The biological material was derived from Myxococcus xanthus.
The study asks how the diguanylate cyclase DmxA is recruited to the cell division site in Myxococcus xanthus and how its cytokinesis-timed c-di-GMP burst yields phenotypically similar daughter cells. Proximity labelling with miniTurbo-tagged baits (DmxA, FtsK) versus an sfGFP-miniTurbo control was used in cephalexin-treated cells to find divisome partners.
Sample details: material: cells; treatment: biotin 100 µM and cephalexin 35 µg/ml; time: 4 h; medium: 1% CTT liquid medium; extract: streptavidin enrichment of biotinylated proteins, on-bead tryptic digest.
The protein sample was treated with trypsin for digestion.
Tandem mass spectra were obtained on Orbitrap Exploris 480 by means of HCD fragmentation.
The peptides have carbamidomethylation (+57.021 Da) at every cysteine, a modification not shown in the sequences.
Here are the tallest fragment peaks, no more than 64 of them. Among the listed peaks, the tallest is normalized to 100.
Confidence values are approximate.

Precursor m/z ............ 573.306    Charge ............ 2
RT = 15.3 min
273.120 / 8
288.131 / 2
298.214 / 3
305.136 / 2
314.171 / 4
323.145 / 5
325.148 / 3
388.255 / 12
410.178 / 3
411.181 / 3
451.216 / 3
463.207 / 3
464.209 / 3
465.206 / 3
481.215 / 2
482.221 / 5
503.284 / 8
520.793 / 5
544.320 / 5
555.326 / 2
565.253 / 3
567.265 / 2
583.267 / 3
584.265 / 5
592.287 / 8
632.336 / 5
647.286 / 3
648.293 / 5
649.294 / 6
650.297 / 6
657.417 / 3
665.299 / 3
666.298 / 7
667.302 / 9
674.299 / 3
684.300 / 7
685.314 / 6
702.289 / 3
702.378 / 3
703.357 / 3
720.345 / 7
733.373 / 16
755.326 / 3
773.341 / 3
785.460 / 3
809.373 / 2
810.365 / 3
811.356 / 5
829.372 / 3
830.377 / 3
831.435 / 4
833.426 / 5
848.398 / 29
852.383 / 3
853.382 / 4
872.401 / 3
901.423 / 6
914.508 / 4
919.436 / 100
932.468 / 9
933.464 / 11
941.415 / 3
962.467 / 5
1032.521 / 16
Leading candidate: LLADTEDGLAK
Chance of being right: 0.99
Mods: none | Chemical formula: C49H84N12O19 | Theoretical neutral mass: 1144.5976 Da | Intensity explained: 45% | Cleavages seen: 6 of 10 | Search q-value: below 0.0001 | Measured neutral mass: 1144.597 Da
Fragment assignments:
273.120 / 8 (none)
288.131 / 2 (none)
298.214 / 3 (b3)
305.136 / 2 (none)
314.171 / 4 (none)
323.145 / 5 (none)
325.148 / 3 (none)
388.255 / 12 (y4)
410.178 / 3 (none)
411.181 / 3 (none)
451.216 / 3 (y9-H2O^2)
463.207 / 3 (none)
464.209 / 3 (none)
465.206 / 3 (none)
481.215 / 2 (none)
482.221 / 5 (none)
503.284 / 8 (y5)
520.793 / 5 (none)
544.320 / 5 (none)
555.326 / 2 (none)
565.253 / 3 (none)
567.265 / 2 (none)
583.267 / 3 (none)
584.265 / 5 (none)
592.287 / 8 (none)
632.336 / 5 (none)
647.286 / 3 (none)
648.293 / 5 (none)
649.294 / 6 (none)
650.297 / 6 (none)
657.417 / 3 (none)
665.299 / 3 (none)
666.298 / 7 (none)
667.302 / 9 (none)
674.299 / 3 (none)
684.300 / 7 (none)
685.314 / 6 (none)
702.289 / 3 (none)
702.378 / 3 (none)
703.357 / 3 (none)
720.345 / 7 (none)
733.373 / 16 (y7)
755.326 / 3 (none)
773.341 / 3 (none)
785.460 / 3 (none)
809.373 / 2 (none)
810.365 / 3 (none)
811.356 / 5 (none)
829.372 / 3 (none)
830.377 / 3 (none)
831.435 / 4 (none)
833.426 / 5 (none)
848.398 / 29 (y8)
852.383 / 3 (none)
853.382 / 4 (none)
872.401 / 3 (none)
901.423 / 6 (y9-H2O)
914.508 / 4 (none)
919.436 / 100 (y9)
932.468 / 9 (none)
933.464 / 11 (none)
941.415 / 3 (none)
962.467 / 5 (none)
1032.521 / 16 (y10)
Probable co-eluting peptide: LAELQGMQTR, charge 2, m/z 573.80; its peaks: b3 314.17, y5 592.29, y6 720.35, y7 833.43, y8 962.47